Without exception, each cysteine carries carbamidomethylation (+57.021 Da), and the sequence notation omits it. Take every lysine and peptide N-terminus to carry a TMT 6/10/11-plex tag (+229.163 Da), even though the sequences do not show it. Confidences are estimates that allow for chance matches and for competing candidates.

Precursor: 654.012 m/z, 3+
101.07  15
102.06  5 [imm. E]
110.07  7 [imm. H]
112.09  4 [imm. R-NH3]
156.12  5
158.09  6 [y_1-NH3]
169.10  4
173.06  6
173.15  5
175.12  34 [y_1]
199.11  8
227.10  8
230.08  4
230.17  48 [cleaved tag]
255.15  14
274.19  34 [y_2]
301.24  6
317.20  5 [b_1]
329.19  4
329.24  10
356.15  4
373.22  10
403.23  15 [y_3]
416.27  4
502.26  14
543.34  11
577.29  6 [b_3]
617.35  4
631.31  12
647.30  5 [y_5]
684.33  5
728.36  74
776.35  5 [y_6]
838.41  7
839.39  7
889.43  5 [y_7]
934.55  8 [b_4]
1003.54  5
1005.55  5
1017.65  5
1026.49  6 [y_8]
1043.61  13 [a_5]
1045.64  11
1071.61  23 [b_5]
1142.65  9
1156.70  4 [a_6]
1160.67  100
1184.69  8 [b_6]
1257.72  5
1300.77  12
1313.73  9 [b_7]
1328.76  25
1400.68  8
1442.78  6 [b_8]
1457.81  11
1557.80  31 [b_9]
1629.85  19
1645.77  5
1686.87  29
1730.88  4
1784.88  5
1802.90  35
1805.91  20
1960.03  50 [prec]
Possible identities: {"SMEKHIEEDEVR": "99%"}
Calculated mass: 1959.0137 Da
Protein: Syntaxin-3 (STX3, Q13277)
Position in protein: 97-108
Measured neutral mass: 1959.014 Da

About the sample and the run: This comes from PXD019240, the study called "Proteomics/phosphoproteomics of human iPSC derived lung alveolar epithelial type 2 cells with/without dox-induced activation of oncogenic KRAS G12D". Origin (species): Homo sapiens. Conditions of this sample: strain: iPSC line with NKX2-1 GFP and SFTPC tdTomato reporters; material: iPSC-derived alveolar epithelial type 2 cells; genotype: doxycycline-inducible KRAS G12D in AAVS1; extract: whole proteome; tmt mix: doxycycline vs vehicle. The digesting enzyme was trypsin. Which instrument? Q Exactive HF-X. Multiply charged fragments may be listed at their singly charged m/z, since the data were charge-deconvoluted.